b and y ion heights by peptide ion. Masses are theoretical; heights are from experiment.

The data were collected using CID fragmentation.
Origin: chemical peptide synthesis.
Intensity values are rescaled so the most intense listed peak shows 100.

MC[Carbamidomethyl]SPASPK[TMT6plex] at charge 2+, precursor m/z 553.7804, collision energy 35
```
292.078 / 29 <b2>
364.729 / 16 <y5^2>
376.276 / 11 <y1>
379.110 / 41 <b3>
408.245 / 43 <y6^2>
473.328 / 100 <y2>
476.163 / 4 <b4>
488.260 / 9 <y7^2>
547.200 / 1 <b5>
560.361 / 26 <y3>
631.398 / 7 <y4>
634.232 / 28 <b6>
728.450 / 100 <y5>
731.285 / 1 <b7>
815.482 / 55 <y6>
```

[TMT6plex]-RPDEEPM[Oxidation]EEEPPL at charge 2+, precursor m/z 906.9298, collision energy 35
```
326.207 / 78 <y3>
386.271 / 13 <b1>
598.351 / 65 <b3>
615.287 / 13 <b8^2>
679.808 / 26 <b9^2>
713.335 / 9 <y6>
727.394 / 9 <b4>
744.330 / 100 <b10^2>
792.856 / 52 <b11^2>
841.383 / 9 <b12^2>
856.436 / 48 <b5>
957.423 / 13 <y8>
1215.509 / 9 <y10>
1229.567 / 9 <b8>
1358.610 / 9 <b9>
1427.588 / 9 <y12>
1487.652 / 78 <b10>
```

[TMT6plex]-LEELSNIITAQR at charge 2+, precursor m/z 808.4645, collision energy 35
```
303.178 / 4 <y2>
343.254 / 32 <b1>
374.215 / 7 <y3>
472.297 / 65 <b2>
475.262 / 26 <y4>
588.346 / 26 <y5>
601.339 / 100 <b3>
701.430 / 15 <y6>
714.424 / 51 <b4>
801.456 / 9 <b5>
815.473 / 13 <y7>
902.505 / 69 <y8>
915.498 / 74 <b6>
1015.589 / 77 <y9>
1028.583 / 78 <b7>
1141.667 / 62 <b8>
1144.632 / 69 <y10>
1242.714 / 15 <b9>
1273.675 / 76 <y11>
1313.751 / 6 <b10>
1441.810 / 19 <b11>
```

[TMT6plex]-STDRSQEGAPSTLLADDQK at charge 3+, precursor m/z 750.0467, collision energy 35
```
275.171 / 6 <y2>
345.193 / 2 <b4^2>
388.709 / 1 <b5^2>
390.198 / 6 <y3>
452.243 / 1 <y8^2>
505.225 / 6 <y4>
517.259 / 7 <b7^2>
533.277 / 9 <b3>
544.285 / 3 <y10^2>
545.770 / 4 <b8^2>
576.262 / 7 <y5>
579.804 / 2 <y11^2>
581.289 / 13 <b9^2>
629.815 / 2 <b10^2>
672.836 / 3 <y13^2>
673.331 / 10 <b11^2>
689.346 / 10 <y6>
723.855 / 15 <b12^2>
736.865 / 1 <y14^2>
776.410 / 1 <b5>
780.381 / 37 <y15^2>
802.430 / 3 <y7>
836.939 / 34 <b14^2>
858.432 / 8 <y16^2>
872.457 / 19 <b15^2>
903.478 / 2 <y8>
904.469 / 2 <b6>
929.971 / 41 <b16^2>
966.469 / 2 <y18^2>
987.484 / 100 <b17^2>
990.510 / 1 <y9>
1033.511 / 2 <b7>
1051.514 / 18 <b18^2>
1087.563 / 5 <y10>
1161.570 / 7 <b9>
1215.622 / 2 <y12>
1344.664 / 1 <y13>
```

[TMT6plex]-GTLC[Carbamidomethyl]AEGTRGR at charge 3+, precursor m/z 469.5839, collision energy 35
```
175.119 / 11 <y1>
232.140 / 16 <y2>
245.148 / 2 <y4^2>
273.659 / 100 <y5^2>
287.192 / 3 <b1>
338.180 / 6 <y6^2>
373.699 / 14 <y7^2>
388.239 / 25 <b2>
453.714 / 29 <y8^2>
489.289 / 4 <y4>
501.323 / 52 <b3>
510.255 / 7 <y9^2>
546.311 / 15 <y5>
560.780 / 11 <y10^2>
588.306 / 15 <b9^2>
616.816 / 32 <b10^2>
661.354 / 28 <b4>
675.353 / 5 <y6>
732.391 / 24 <b5>
746.390 / 3 <y7>
861.434 / 34 <b6>
918.455 / 2 <b7>
1019.505 / 1 <y9>
```

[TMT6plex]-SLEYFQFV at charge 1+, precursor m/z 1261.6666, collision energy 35
```
430.286 / 5 <b2>
559.329 / 30 <b3>
722.392 / 41 <b4>
869.461 / 51 <b5>
997.519 / 100 <b6>
1144.588 / 80 <b7>
```

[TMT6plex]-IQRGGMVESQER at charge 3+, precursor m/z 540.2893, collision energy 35
```
175.119 / 14 <y1>
304.162 / 2 <y2>
314.211 / 5 <b3^2>
342.721 / 1 <b4^2>
343.254 / 4 <b1>
371.232 / 2 <b5^2>
432.220 / 2 <y3>
436.752 / 7 <b6^2>
468.216 / 2 <y8^2>
471.313 / 5 <b2>
486.287 / 8 <b7^2>
496.727 / 2 <y9^2>
519.252 / 41 <y4>
550.808 / 28 <b8^2>
574.777 / 1 <y10^2>
594.324 / 12 <b9^2>
638.807 / 3 <y11^2>
648.295 / 17 <y5>
658.353 / 38 <b10^2>
722.874 / 100 <b11^2>
747.363 / 10 <y6>
872.497 / 2 <b6>
878.404 / 2 <y7>
935.425 / 1 <y8>
971.566 / 1 <b7>
992.447 / 6 <y9>
```

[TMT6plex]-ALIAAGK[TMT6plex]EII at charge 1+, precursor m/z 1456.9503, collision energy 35
```
414.291 / 2 <b2>
527.375 / 7 <b3>
598.413 / 8 <b4>
669.450 / 8 <b5>
726.471 / 4 <b6>
731.486 / 3 <y4>
788.508 / 13 <y5>
859.545 / 14 <y6>
930.582 / 17 <y7>
1043.666 / 7 <y8>
1083.729 / 39 <b7>
1156.750 / 13 <y9>
1212.772 / 100 <b8>
1325.856 / 87 <b9>
```

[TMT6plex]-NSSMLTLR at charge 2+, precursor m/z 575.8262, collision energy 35
```
175.119 / 23 <y1>
288.203 / 10 <y2>
344.213 / 29 <b1>
389.251 / 10 <y3>
404.223 / 2 <y7^2>
431.245 / 13 <b2>
502.335 / 6 <y4>
518.277 / 25 <b3>
633.375 / 14 <y5>
649.318 / 73 <b4>
720.407 / 25 <y6>
762.402 / 82 <b5>
807.439 / 49 <y7>
863.449 / 100 <b6>
976.534 / 36 <b7>
```

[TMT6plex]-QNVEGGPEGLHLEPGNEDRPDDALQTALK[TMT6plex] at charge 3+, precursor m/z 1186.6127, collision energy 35
```
376.276 / 2 <y1>
472.272 / 6 <b2>
560.397 / 2 <y3>
571.340 / 6 <b3>
602.343 / 1 <y9^2>
661.445 / 3 <y4>
674.346 / 17 <b11^2>
700.383 / 10 <b4>
728.920 / 100 <y11^2>
730.888 / 7 <b12^2>
757.404 / 6 <b5>
786.433 / 8 <y12^2>
789.503 / 1 <y5>
795.410 / 26 <b13^2>
814.426 / 8 <b6>
843.936 / 1 <b14^2>
850.954 / 2 <y13^2>
872.447 / 2 <b15^2>
902.587 / 4 <y6>
907.976 / 5 <y14^2>
911.478 / 4 <b7>
929.468 / 9 <b16^2>
936.487 / 4 <y15^2>
973.624 / 3 <y7>
985.013 / 59 <y16^2>
993.990 / 6 <b17^2>
1040.521 / 27 <b8>
1049.534 / 7 <y17^2>
1051.503 / 62 <b18^2>
1088.651 / 5 <y8>
1097.542 / 15 <b9>
1106.076 / 12 <y18^2>
1129.554 / 35 <b19^2>
1174.606 / 7 <y19^2>
1203.678 / 2 <y9>
1210.627 / 19 <b10>
1231.148 / 1 <y20^2>
1259.659 / 19 <y21^2>
1300.731 / 5 <y10>
1328.625 / 1 <b23^2>
1347.685 / 11 <b11>
1372.706 / 7 <y23^2>
1401.217 / 3 <y24^2>
1429.728 / 23 <y25^2>
1456.832 / 65 <y11>
1460.770 / 11 <b12>
1494.249 / 5 <y26^2>
1499.721 / 1 <b26^2>
1535.239 / 2 <b27^2>
1543.783 / 6 <y27^2>
1571.859 / 4 <y12>
1589.812 / 50 <b13>
1591.781 / 6 <b28^2>
1600.805 / 6 <y28^2>
1700.902 / 25 <y13>
1743.886 / 1 <b15>
1814.945 / 2 <y14>
1857.929 / 1 <b16>
1871.966 / 3 <y15>
1969.019 / 21 <y16>
1986.972 / 2 <b17>
```